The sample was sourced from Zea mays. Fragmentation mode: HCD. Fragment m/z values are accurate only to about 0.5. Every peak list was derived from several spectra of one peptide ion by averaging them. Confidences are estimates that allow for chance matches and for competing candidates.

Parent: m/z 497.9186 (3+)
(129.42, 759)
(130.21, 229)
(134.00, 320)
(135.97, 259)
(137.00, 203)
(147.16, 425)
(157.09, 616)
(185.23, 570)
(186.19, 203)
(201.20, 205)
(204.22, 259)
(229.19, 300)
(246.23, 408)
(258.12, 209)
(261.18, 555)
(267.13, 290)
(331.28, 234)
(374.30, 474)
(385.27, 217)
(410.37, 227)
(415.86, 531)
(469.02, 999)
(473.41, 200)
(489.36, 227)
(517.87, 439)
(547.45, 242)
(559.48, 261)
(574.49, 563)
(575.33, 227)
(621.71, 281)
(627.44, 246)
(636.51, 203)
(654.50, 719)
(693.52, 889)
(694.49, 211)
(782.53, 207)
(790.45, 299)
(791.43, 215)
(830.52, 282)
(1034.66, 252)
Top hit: SPC(+57.02)LGFHGYVLGGK
Probability: 99%
Chemical formula: C68H102N18O18S; Monoisotopic mass: 1490.7340 Da; Intensity explained: 58%; Backbone bonds with an ion: 13 of 13
Peak identities: 147.16 y1 | 157.09 a2 | 185.23 b2 | 204.22 y2 | 261.18 y3 | 374.30 y4 | 415.86 y8(2+) | 469.02 y13(3+) | 473.41 y5 | 489.36 y9(2+) | 517.87 y10(2+) | 574.49 y11(2+) | 636.51 y6 | 654.50 y12(2+) | 693.52 y7 | 694.49 y7 M+1 | 830.52 y8 | 1034.66 y10